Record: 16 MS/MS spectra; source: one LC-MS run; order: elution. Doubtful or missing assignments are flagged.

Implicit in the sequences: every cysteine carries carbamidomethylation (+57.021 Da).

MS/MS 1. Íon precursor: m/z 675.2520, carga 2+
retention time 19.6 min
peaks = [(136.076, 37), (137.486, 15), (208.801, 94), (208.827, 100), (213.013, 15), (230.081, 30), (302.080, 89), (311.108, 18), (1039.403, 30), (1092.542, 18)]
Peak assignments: 1039.403 = y10, 311.108 = b2 +YM[Oxidation], 136.076 = imm Y
Peptide call: YM[Oxidation]DADCDTGASK (low, 60%)

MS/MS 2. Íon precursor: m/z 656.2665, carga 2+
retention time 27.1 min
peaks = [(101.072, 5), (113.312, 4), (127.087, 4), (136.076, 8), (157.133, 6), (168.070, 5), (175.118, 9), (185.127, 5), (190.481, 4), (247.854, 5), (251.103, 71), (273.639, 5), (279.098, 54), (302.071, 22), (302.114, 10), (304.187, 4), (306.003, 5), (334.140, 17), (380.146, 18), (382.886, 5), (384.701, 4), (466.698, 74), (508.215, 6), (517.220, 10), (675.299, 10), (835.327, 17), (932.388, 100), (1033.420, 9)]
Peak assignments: 175.118 = y1 +R, 675.299 = y5, 835.327 = y6 +C, 932.388 = y7 +P, 466.698 = y7(2+), 1033.420 = y8 +T, 517.220 = y8(2+), 279.098 = b2 +DY, 380.146 = b3 +T, 508.215 = y8-18(2+), 251.103 = a2, 101.072 = imm Q, 136.076 = imm Y
Peptide call: DYTPCQEQDR (very high, 99%)
Residues the ladder does not order: D1-Y2, Q6-D9

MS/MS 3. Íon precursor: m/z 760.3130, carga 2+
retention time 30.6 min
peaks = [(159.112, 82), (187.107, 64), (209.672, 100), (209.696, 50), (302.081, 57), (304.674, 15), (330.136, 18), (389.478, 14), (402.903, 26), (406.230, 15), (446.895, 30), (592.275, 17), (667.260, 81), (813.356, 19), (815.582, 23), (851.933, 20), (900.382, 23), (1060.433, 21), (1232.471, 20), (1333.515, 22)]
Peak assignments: 406.230 = y4, 813.356 = y7 +YDE, 900.382 = y8 +S, 1060.433 = y9 +C, 1232.471 = y11 +GD, 1333.515 = y12 +T, 667.260 = y12(2+), 187.107 = b2 +SV, 159.112 = a2
Peptide call: SVTGDCSYDETSAK (high, 90%)
Residues the ladder does not order: S1-V2, G4-D5, Y8-E10, T11-K14

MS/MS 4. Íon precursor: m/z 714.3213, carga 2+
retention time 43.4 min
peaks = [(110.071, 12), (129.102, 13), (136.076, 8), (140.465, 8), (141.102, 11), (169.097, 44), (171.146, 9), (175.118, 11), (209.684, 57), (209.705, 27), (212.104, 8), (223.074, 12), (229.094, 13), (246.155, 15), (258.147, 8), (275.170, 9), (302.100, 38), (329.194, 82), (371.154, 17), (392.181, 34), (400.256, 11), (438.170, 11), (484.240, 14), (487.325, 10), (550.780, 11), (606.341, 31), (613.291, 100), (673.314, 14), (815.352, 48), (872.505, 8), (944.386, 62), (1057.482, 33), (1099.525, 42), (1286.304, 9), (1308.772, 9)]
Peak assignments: 175.118 = y1 +R, 944.386 = y8, 1057.482 = y9 +L, 371.154 = b4, 484.240 = b5 +L, 613.291 = b6 +E, 815.352 = b8 +SD, 136.076 = imm Y
Peptide call: SDPALESDTSSYR (high, 90%)
Residues the ladder does not order: S1-A4, S7-D8, T9-Y12

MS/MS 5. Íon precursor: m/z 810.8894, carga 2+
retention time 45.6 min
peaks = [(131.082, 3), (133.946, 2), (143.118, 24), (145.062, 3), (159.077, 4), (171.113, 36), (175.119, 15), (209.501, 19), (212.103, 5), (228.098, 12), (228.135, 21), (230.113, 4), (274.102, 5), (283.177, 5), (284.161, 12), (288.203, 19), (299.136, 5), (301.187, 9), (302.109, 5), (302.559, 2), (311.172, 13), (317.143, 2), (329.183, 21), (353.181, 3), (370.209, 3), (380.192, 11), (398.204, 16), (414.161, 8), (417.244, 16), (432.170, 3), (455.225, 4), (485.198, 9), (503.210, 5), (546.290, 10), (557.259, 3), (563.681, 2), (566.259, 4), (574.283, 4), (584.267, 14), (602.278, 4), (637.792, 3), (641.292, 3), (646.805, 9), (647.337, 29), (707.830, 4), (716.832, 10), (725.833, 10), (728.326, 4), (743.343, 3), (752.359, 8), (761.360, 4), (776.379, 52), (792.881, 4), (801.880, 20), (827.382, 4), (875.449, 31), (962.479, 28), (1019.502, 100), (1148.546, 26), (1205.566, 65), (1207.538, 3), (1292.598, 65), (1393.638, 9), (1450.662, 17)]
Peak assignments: 175.119 = y1 +R, 288.203 = y2 +L, 417.244 = y3 +E, 546.290 = y4 +E, 647.337 = y5 +T, 776.379 = y6 +E, 875.449 = y7 +V, 962.479 = y8 +S, 1019.502 = y9 +G, 1148.546 = y10 +E, 1205.566 = y11 +G, 1292.598 = y12 +S, 646.805 = y12(2+), 1393.638 = y13 +T, 1450.662 = y14 +G, 725.833 = y14(2+), 761.360 = y15(2+) +A, 171.113 = b2 +VA, 228.135 = b3 +G, 329.183 = b4 +T, 602.278 = b7 +SGE, 566.259 = y10-17(2+), 637.792 = y12-18(2+), 716.832 = y14-18(2+), 752.359 = y15-18(2+), 311.172 = b4-18, 398.204 = b5-18, 455.225 = b6-18, 584.267 = b7-18, 641.292 = b8-18, 728.326 = b9-18, 827.382 = b10-18, 143.118 = a2, 301.187 = a4, 574.283 = a7, 801.880 = p-18(2+), 131.082 = int GT-28, 145.062 = int SG, 159.077 = int GT, 212.103 = int AGT-18, 230.113 = int AGT, 274.102 = int SGE, 317.143 = int AGTS
Peptide call: VAGTSGEGSVETEELR (very high, 99%)
Residues the ladder does not order: none

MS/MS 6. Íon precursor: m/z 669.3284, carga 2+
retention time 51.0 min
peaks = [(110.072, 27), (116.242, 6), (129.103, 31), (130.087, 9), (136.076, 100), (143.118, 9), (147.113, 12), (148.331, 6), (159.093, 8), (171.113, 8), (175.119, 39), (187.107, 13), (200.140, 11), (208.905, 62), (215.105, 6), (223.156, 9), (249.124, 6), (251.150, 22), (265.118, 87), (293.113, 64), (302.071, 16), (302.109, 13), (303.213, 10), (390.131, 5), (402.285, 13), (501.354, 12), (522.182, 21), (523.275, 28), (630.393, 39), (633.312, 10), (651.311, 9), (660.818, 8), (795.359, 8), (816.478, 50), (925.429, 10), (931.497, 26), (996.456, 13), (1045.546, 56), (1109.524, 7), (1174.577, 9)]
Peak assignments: 175.119 = y1 +R, 303.213 = y2 +K, 402.285 = y3 +V, 501.354 = y4 +V, 630.393 = y5 +E, 816.478 = y6 +W, 931.497 = y7 +D, 1045.546 = y8 +N, 523.275 = y8(2+), 1174.577 = y9 +E, 293.113 = b2 +YE, 522.182 = b4 +ND, 390.131 = b3-17, 265.118 = a2, 660.818 = p-17(2+), 136.076 = imm Y, 159.093 = imm W
Peptide call: YENDWEVVKR (very high, 99%)
Residues the ladder does not order: none

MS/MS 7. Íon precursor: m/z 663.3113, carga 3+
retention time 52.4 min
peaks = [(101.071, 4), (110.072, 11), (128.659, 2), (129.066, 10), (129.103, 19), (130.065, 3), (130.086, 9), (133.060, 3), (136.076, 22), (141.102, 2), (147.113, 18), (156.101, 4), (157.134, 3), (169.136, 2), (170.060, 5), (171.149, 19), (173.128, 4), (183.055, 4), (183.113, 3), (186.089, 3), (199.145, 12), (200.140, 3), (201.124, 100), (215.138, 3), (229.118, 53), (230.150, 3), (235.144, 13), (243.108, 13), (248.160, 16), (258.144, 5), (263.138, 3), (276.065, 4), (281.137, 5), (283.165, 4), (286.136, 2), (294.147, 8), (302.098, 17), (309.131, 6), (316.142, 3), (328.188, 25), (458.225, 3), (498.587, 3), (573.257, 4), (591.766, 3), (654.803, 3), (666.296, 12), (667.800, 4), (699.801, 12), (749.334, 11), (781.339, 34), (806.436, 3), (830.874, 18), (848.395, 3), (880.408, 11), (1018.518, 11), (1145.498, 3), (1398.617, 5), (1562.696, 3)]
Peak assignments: 147.113 = y1 +K, 294.147 = y2 +M[Oxidation], 591.766 = y10(2+), 1398.617 = y12 +TD, 699.801 = y12(2+), 781.339 = y13(2+) +Y, 830.874 = y14(2+) +V, 880.408 = y15(2+) +V, 229.118 = b2 +DI, 328.188 = b3 +V, 129.103 = y1-18, 130.086 = y1-17, 230.150 = y2-64, 749.334 = y13-64(2+), 201.124 = a2, 171.149 = int VV-28, 199.145 = int VV, 235.144 = int VY-28, 258.144 = int KE, 263.138 = int VY, 136.076 = imm Y
Peptide call: DIVVYTDSDSDKENLM[Oxidation]K (high, 90%)
Residues the ladder does not order: D1-I2, T6-D7, S8-L15

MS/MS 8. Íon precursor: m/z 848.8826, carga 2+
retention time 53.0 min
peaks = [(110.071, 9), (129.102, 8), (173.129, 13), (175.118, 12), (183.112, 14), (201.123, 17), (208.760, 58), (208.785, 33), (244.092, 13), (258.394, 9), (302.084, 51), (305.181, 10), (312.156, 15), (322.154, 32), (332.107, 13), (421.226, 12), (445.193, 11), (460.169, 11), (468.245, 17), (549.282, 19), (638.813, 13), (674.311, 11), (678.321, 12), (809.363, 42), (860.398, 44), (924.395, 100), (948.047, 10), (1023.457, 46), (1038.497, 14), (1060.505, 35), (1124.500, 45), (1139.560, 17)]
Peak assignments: 175.118 = y1 +R, 322.154 = y2 +M[Oxidation], 421.226 = y3 +V, 549.282 = y4 +Q, 678.321 = y5 +E, 809.363 = y6 +M, 924.395 = y7 +D, 1023.457 = y8 +V, 1124.500 = y9 +T, 201.123 = b2 +LS, 445.193 = b4 +ED, 674.311 = b6 +QT, 860.398 = y7-64, 1060.505 = y9-64, 183.112 = b2-18, 312.156 = b3-18, 173.129 = a2, 244.092 = int DQ, 332.107 = int SED, 460.169 = int SEDQ
Peptide call: LSEDQTVDMEQVM[Oxidation]R (very high, 99%)
Residues the ladder does not order: L1-S2, E3-D4

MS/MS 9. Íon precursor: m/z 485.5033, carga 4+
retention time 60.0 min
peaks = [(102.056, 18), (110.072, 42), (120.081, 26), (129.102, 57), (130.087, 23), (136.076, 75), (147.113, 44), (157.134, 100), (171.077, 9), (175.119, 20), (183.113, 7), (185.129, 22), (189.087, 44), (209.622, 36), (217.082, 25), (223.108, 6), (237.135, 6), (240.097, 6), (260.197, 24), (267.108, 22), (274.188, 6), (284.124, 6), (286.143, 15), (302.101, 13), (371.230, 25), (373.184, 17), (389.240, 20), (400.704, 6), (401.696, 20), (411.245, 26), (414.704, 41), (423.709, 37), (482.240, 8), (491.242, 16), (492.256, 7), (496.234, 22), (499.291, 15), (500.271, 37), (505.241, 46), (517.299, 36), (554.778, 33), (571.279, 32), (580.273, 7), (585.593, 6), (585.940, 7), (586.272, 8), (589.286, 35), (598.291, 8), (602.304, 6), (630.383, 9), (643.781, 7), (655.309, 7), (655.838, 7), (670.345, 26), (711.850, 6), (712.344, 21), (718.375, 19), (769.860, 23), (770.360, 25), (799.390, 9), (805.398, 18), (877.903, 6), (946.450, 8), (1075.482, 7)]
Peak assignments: 147.113 = y1 +K, 260.197 = y2 +I, 389.240 = y3 +E, 517.299 = y4 +Q, 630.383 = y5 +L, 267.108 = b2 +HE, 373.184 = b6(2+), 423.709 = b7(2+) +T, 505.241 = b8(2+) +Y, 554.778 = b9(2+) +V, 598.291 = b10(2+) +S, 655.309 = b11(2+) +N, 711.850 = b12(2+) +L, 129.102 = y1-18, 130.087 = y1-17, 371.230 = y3-18, 499.291 = y4-18, 500.271 = y4-17, 414.704 = b7-18(2+), 496.234 = b8-18(2+), 589.286 = b10-18(2+), 102.056 = imm E, 110.072 = imm H, 136.076 = imm Y
Peptide call: HELVEHTYVSNLQEIK (very high, 99%)
Residues the ladder does not order: H1-E2, L3-H6
Likely interfering peptide: ALSEDGYKEFEVCHVR, 4+, precursor 485.48. Ions: 175.119 = y1, 185.129 = b2, 274.188 = y2, 411.245 = y3, 571.279 = y4, 670.345 = y5, 799.390 = y6

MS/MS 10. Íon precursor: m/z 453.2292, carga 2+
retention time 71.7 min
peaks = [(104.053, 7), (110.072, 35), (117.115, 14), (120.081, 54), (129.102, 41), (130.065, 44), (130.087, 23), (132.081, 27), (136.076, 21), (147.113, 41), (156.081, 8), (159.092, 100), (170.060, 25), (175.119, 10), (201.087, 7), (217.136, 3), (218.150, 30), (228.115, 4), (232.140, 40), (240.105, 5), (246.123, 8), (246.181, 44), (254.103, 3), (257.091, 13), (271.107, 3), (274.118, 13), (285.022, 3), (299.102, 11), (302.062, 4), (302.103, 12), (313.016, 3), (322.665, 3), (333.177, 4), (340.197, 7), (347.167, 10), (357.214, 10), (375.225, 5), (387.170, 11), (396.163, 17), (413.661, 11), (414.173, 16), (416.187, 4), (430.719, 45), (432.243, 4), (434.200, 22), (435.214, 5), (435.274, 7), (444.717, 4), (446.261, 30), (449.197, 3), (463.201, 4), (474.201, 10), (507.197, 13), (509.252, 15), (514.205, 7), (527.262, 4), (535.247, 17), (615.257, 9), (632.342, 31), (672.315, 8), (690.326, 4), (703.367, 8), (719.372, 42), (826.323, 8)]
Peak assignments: 147.113 = y1 +K, 246.181 = y2 +V, 375.225 = y3 +E, 446.261 = y4 +A, 632.342 = y5 +W, 719.372 = y6 +S, 274.118 = b2 +WS, 129.102 = y1-18, 130.087 = y1-17, 357.214 = y3-18, 246.123 = a2, 444.717 = p-17(2+), 387.170 = int WAE, 474.201 = int SWAE, 159.092 = imm W
Peptide call: WSWAEVK (very high, 99%)
Residues the ladder does not order: none
Likely interfering peptide: EFHIYMTSDGR, 3+, precursor 452.54. Ions: 175.119 = y1, 232.140 = y2, 347.167 = y3, 434.200 = y4, 527.262 = b4, 535.247 = y5, 690.326 = b5

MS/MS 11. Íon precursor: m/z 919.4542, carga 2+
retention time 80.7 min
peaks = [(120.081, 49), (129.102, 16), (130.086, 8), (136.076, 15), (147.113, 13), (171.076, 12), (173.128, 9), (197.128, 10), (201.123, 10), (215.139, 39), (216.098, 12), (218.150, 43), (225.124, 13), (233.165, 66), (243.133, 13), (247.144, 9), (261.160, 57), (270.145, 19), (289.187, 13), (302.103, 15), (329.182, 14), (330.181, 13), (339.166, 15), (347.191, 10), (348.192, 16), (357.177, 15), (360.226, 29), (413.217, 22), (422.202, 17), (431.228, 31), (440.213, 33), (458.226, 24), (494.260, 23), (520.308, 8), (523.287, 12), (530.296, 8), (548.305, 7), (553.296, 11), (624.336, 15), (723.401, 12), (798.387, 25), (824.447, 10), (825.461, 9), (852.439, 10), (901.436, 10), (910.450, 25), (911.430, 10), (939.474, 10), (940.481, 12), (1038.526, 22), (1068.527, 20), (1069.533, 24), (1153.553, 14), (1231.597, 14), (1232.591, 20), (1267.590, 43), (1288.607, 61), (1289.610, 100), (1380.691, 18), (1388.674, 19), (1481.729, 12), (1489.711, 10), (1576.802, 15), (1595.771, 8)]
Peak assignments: 147.113 = y1 +K, 218.150 = y2 +A, 347.191 = y3 +E, 494.260 = y4 +F, 723.401 = y6 +TK, 852.439 = y7 +E, 1038.526 = y8 +W, 1153.553 = y9 +D, 1267.590 = y10 +N, 1380.691 = y11 +L, 1481.729 = y12 +T, 1595.771 = y13 +N, 798.387 = y13(2+), 243.133 = b2 +EI, 357.177 = b3 +N, 458.226 = b4 +T, 129.102 = y1-18, 130.086 = y1-17, 201.123 = y2-17, 225.124 = b2-18, 339.166 = b3-18, 440.213 = b4-18, 553.296 = b5-18, 215.139 = a2, 329.182 = a3, 910.450 = p-18(2+), 216.098 = int NT, 120.081 = imm F
Peptide call: EINTLNDWETKFEAK (very high, 99%)
Residues the ladder does not order: E1-I2, T10-K11
Likely interfering peptide: FLSTVGYEDSLTYAAAK, 2+, precursor 918.46. Ions: 261.160 = b2, 289.187 = y3, 348.192 = b3, 360.226 = y4, 523.287 = y5, 548.305 = b5, 624.336 = y6, 824.447 = y8, 939.474 = y9, 1068.527 = y10, 1288.607 = y12

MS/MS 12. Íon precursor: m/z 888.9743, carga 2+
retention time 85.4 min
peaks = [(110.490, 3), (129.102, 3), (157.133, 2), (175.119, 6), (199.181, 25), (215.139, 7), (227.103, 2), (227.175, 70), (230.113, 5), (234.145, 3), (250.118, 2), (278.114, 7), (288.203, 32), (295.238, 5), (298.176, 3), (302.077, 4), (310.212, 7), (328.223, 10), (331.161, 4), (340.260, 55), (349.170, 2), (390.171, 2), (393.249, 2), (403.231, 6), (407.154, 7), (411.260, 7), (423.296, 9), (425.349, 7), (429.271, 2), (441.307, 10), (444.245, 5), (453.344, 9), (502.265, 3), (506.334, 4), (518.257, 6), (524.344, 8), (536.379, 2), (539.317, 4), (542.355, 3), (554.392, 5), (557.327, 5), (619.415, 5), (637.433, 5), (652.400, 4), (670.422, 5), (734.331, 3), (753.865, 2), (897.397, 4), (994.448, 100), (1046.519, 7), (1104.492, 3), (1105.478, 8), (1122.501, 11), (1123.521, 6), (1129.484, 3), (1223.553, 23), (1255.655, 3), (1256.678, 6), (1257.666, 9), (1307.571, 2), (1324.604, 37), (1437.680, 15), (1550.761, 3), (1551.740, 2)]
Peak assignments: 175.119 = y1 +R, 288.203 = y2 +I, 403.231 = y3 +D, 518.257 = y4 +D, 734.331 = y6 +TD, 897.397 = y7 +Y, 994.448 = y8 +P, 1122.501 = y9 +Q, 1223.553 = y10 +T, 1324.604 = y11 +T, 1437.680 = y12 +I, 1550.761 = y13 +I, 227.175 = b2 +LL, 340.260 = b3 +I, 453.344 = b4 +I, 554.392 = b5 +T, 1104.492 = y9-18, 1105.478 = y9-17, 1307.571 = y11-17, 536.379 = b5-18, 637.433 = b6-18, 199.181 = a2, 425.349 = a4, 215.139 = int IT, 230.113 = int TQ, 310.212 = int IIT-18, 328.223 = int IIT, 331.161 = int TTQ, 429.271 = int IITT, 441.307 = int LIIT, 444.245 = int ITTQ
Peptide call: LLIITTQPYTDDDIR (very high, 99%)
Residues the ladder does not order: T10-D11

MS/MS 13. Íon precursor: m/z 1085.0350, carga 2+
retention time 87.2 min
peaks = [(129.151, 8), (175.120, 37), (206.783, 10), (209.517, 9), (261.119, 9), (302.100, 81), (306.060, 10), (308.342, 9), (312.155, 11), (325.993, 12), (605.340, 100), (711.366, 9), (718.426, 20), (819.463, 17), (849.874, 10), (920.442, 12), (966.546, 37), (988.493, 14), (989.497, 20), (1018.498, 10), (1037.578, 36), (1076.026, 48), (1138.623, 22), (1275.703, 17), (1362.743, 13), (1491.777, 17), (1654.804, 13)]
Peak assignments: 175.120 = y1 +R, 605.340 = y5, 718.426 = y6 +L, 819.463 = y7 +T, 966.546 = y8 +F, 1037.578 = y9 +A, 1138.623 = y10 +T, 1275.703 = y11 +H, 1362.743 = y12 +S, 1491.777 = y13 +E, 1654.804 = y14 +Y, 920.442 = y16(2+) +GQ, 312.155 = b3-18, 1076.026 = p-18(2+)
Peptide call: ETVGQYESHTAFTLPGLYR (very high, 99%)
Residues the ladder does not order: E1-V3, G4-Q5, P15-Y18

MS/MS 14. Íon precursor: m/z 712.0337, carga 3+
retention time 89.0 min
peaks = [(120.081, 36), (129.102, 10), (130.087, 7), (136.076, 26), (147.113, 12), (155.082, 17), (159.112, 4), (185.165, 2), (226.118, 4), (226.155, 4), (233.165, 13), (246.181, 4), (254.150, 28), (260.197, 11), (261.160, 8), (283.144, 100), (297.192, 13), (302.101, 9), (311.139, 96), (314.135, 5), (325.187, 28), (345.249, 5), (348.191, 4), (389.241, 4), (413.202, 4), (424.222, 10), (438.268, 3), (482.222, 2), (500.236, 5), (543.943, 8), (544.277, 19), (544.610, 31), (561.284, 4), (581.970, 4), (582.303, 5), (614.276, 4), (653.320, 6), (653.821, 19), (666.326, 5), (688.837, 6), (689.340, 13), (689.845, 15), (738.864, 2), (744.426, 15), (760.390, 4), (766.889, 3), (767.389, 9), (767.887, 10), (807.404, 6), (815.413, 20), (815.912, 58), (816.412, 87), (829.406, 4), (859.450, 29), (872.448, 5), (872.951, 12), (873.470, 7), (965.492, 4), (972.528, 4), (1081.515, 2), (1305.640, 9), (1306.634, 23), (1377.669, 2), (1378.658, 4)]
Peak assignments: 147.113 = y1 +K, 246.181 = y2 +V, 345.249 = y3 +V, 744.426 = y7, 859.450 = y8 +D, 972.528 = y9 +I, 261.160 = b2 +FL, 348.191 = b3 +S, 760.390 = b7, 129.102 = y1-18, 130.087 = y1-17, 829.406 = b8-18, 233.165 = a2, 120.081 = imm F
Peptide call: FLSPSEVSVDTIDGENVVVK (high, 90%)
Residues the ladder does not order: F1-L2, P4-V7, S8-T11, G14-V17

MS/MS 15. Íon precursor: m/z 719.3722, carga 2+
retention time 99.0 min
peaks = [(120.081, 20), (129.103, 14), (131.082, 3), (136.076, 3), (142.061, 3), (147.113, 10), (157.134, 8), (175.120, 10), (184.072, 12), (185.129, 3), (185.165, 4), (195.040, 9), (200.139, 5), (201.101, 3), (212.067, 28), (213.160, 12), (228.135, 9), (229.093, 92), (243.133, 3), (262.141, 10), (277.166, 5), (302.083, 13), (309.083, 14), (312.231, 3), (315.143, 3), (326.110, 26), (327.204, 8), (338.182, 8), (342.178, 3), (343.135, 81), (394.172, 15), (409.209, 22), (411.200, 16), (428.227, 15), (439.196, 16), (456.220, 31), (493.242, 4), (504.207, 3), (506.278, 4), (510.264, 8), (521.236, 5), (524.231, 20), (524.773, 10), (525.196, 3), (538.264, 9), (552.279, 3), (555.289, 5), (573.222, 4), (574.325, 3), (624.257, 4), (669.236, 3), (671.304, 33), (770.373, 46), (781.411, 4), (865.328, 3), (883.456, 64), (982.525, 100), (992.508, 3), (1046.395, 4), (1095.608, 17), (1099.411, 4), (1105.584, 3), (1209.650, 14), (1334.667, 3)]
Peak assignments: 147.113 = y1 +K, 262.141 = y2 +D, 409.209 = y3 +F, 524.231 = y4 +D, 671.304 = y5 +F, 770.373 = y6 +V, 883.456 = y7 +I, 982.525 = y8 +V, 1095.608 = y9 +I, 1209.650 = y10 +N, 229.093 = b2 +NN, 343.135 = b3 +N, 456.220 = b4 +I, 555.289 = b5 +V, 129.103 = y1-18, 212.067 = b2-17, 326.110 = b3-17, 439.196 = b4-17, 538.264 = b5-17, 201.101 = a2, 315.143 = a3, 428.227 = a4, 185.165 = int IV-28, 200.139 = int NI-28, 213.160 = int IV, 228.135 = int NI, 312.231 = int VIV, 327.204 = int NIV, 342.178 = int NNI, 525.196 = int FDFD, 120.081 = imm F
Peptide call: NNNIVIVFDFDK (very high, 99%)
Residues the ladder does not order: none

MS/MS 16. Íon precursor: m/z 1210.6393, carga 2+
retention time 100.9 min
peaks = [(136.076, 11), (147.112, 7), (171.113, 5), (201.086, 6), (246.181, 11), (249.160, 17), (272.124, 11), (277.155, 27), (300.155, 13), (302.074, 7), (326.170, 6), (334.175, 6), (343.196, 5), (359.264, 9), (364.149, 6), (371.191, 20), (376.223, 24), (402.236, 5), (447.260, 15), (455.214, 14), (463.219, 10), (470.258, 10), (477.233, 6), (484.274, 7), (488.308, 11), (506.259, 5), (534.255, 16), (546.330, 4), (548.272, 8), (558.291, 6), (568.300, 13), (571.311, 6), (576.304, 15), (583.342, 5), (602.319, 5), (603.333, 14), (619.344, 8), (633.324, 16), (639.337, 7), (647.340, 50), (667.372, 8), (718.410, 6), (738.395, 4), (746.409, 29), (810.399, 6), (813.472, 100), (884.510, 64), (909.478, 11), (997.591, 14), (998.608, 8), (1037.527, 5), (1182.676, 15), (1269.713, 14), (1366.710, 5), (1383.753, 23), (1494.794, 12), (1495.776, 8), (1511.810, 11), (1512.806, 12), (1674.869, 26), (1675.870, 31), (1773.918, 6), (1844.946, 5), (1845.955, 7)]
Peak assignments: 147.112 = y1 +K, 246.181 = y2 +V, 359.264 = y3 +I, 488.308 = y4 +E, 603.333 = y5 +D, 813.472 = y7 +PL, 884.510 = y8 +A, 997.591 = y9 +I, 1182.676 = y11 +GQ, 1269.713 = y12 +S, 1383.753 = y13 +N, 1511.810 = y14 +Q, 1674.869 = y15 +Y, 1773.918 = y16 +V, 277.155 = b2 +YI, 376.223 = b3 +V, 447.260 = b4 +A, 576.304 = b5 +E, 647.340 = b6 +A, 746.409 = b7 +V, 909.478 = b8 +Y, 1037.527 = b9 +Q, 1366.710 = y13-17, 1494.794 = y14-17, 558.291 = b5-18, 249.160 = a2, 619.344 = a6, 718.410 = a7, 171.113 = int VA, 201.086 = int AE, 272.124 = int AEA, 300.155 = int VAE, 326.170 = int PLD, 334.175 = int AVY, 371.191 = int VAEA, 455.214 = int PLDE, 463.219 = int EAVY, 568.300 = int PLDEI, 136.076 = imm Y, 1512.806 = y14 M+1, 1675.870 = y15 M+1
Peptide call: YIVAEAVYQNSGQIAPLDEIVK (very high, 99%)
Residues the ladder does not order: Y1-I2, G12-Q13, P16-L17

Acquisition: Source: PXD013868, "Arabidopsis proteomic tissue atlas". organism=Arabidopsis thaliana. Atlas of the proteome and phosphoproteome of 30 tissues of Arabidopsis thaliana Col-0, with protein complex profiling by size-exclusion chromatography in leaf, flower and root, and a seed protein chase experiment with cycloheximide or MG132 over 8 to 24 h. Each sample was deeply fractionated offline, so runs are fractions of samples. Recorded for this sample: strain: Columbia-0; genotype: wild type. The digesting enzyme was trypsin. Spectra were acquired by HCD fragmentation; the instrument was Q Exactive HF.